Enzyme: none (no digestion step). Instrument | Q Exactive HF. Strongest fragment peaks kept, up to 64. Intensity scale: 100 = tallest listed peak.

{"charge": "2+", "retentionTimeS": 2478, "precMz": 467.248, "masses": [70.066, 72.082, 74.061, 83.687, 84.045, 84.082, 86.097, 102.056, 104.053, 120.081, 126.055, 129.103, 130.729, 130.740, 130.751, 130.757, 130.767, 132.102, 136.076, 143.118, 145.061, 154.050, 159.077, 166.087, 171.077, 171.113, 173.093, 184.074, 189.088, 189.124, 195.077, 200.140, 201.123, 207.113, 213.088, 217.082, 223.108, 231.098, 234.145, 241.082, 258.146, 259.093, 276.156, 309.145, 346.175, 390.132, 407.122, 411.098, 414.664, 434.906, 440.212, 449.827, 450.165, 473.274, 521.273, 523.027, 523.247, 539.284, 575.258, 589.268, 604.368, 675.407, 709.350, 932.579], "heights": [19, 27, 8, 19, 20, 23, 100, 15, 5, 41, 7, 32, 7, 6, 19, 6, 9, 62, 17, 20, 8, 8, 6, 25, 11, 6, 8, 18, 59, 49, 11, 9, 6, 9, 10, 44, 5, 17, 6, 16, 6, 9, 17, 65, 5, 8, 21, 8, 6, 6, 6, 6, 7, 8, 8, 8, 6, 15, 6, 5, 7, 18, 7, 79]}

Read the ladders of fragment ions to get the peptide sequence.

Since the precursor at m/z 467.248 has charge 2+, its neutral mass is 932.481 Da.

We read the y series from the C-terminus, starting from water plus a proton (19.018):
y1 132.102: +113.084 = L/I
y2 189.124: +57.022 = G
y3 276.156: +87.032 = S
y 604.368: +328.212 = a gap (residues unknown)
y 675.407: +71.039 = A
Between the last y ion and the whole peptide (MH+): 258.08 = maybe E + E

The steps fix [258.08 Da]A[328.212 Da]SGL, where a mass stands for residues that they leave open. Any L could be I.

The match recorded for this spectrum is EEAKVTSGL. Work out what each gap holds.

- EE: calculated 258.085, observed 258.08
- KVT: calculated 328.211, observed 328.212
The peptide's calculated mass is 932.481 Da.

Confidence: almost certain
Peak assignments: [(72.08, "V immonium"), (74.06, "T immonium"), (84.05, "E-H2O immonium"), (84.08, "K-NH3 immonium"), (86.10, "L/I immonium"), (102.06, "a1"), (132.10, "y1"), (171.11, "y2-H2O"), (189.12, "y2"), (231.10, "a2"), (241.08, "b2-H2O"), (258.15, "y3-H2O"), (259.09, "b2"), (276.16, "y3"), (440.21, "b4-H2O"), (539.28, "b5-H2O"), (604.37, "y6"), (675.41, "y7")]